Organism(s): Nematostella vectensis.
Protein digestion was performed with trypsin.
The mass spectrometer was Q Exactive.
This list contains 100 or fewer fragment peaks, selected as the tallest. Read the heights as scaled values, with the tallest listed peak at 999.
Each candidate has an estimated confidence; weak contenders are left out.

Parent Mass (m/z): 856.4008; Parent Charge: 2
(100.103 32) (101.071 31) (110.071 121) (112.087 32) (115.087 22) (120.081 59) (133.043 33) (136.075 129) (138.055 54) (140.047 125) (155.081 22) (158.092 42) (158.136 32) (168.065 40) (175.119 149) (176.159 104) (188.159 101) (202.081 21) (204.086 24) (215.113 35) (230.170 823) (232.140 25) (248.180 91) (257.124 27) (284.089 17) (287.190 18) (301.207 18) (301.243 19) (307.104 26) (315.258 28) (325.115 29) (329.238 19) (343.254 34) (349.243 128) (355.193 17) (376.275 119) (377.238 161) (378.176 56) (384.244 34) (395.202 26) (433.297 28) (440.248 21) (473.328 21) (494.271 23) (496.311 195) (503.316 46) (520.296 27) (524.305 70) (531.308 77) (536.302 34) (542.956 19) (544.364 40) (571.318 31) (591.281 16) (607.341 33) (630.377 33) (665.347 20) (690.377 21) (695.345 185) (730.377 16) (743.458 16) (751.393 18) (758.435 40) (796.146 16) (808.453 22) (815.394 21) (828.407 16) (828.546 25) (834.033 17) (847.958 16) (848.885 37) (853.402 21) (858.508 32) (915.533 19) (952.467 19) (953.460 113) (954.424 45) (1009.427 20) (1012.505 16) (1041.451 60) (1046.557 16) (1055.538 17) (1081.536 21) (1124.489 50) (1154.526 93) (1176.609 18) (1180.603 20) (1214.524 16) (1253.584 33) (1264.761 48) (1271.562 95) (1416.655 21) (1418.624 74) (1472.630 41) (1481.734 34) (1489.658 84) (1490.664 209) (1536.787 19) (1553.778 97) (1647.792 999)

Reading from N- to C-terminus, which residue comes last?
Arginine, symbol R.

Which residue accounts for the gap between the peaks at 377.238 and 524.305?
The residue mass of phenylalanine (F) is 147.068, which matches the gap of 147.067.

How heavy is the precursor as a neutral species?
With 1.00728 as the proton mass, (m/z − 1.00728) × 2 = 1710.787 Da.

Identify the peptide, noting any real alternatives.
1. [TMT6plex]-FFM[Oxidation]SGSDSNVYGR, probability 99%

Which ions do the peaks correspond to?
230.17	intact tag
496.31	a2
695.35	y6
377.24	b1
175.12	y1
136.08	imm. Y
349.24	a1
953.46	b7-CH4SO
1271.56	y12-CH4SO
1154.53	b9-CH4SO
524.31	b2
1041.45	y10
120.08	imm. F
378.18	y3-NH3
1124.49	y11-CH4SO
954.42	y9
158.09	y1-NH3
215.11	y2-NH3
607.34	b3-CH4SO
112.09	imm. R-NH3
395.20	y3
232.14	y2
494.27	y4
1416.66	b11-CH4SO
815.39	b5
751.39	b5-CH4SO
591.28	y5-NH3

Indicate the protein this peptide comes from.
Uncharacterized protein (NEMVEDRAFT_v1g243682, A7S917), residues 18 to 30.

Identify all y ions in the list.
y1, y2, y3, y4, y6, y9 and y10.

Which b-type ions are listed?
b1, b2 and b5.

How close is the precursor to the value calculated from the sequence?
The computed m/z is 856.4010; the error is therefore -0.2 ppm.